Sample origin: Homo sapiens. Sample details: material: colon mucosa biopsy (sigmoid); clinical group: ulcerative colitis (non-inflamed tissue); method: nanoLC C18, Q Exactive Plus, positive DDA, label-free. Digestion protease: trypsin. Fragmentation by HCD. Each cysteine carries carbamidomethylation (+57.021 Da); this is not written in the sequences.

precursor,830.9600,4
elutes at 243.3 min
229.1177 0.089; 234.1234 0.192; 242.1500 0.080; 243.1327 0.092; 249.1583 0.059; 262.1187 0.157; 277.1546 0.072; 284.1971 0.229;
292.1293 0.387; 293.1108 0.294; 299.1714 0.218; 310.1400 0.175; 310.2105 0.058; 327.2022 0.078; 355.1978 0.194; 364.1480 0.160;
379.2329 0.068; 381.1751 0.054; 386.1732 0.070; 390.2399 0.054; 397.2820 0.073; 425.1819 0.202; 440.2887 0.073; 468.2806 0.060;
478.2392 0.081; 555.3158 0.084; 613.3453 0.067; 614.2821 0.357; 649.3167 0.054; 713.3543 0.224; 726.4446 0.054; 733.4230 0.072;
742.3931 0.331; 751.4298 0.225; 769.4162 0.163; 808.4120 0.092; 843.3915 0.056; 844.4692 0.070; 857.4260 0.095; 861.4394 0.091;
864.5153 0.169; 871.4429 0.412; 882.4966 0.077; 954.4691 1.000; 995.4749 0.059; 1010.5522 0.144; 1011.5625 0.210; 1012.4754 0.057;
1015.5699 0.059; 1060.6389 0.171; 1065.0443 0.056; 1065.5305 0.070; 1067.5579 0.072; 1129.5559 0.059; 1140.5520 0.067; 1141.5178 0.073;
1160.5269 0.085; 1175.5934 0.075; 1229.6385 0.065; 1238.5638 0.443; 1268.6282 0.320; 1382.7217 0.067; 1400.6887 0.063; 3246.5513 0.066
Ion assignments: 613.3453 y4; 742.3931 y5 +E; 857.4260 y6 +D; 954.4691 y7 +P; 1067.5579 y8 +I; 1268.6282 y10 +SN; 1065.0443 y17(2+); 355.1978 b4; 468.2806 b5 +L; 751.4298 b8 +PVS; 864.5153 b9 +L; 733.4230 b8-18; 1060.6389 b11-18; 327.2022 a4; 440.2887 a5; 310.2105 int. LPV; 390.2399 int. LYL
Assignment: LPSGLPVSLLTLYLDNNKISNIPDEYFKR selected as M+1 (0.80); or LPSGLPVSLLTLYLDNN(deam)KISNIPDEYFKR (0.05)
Species: Homo sapiens; Observed mass: 3319.811 Da (M+1 peak)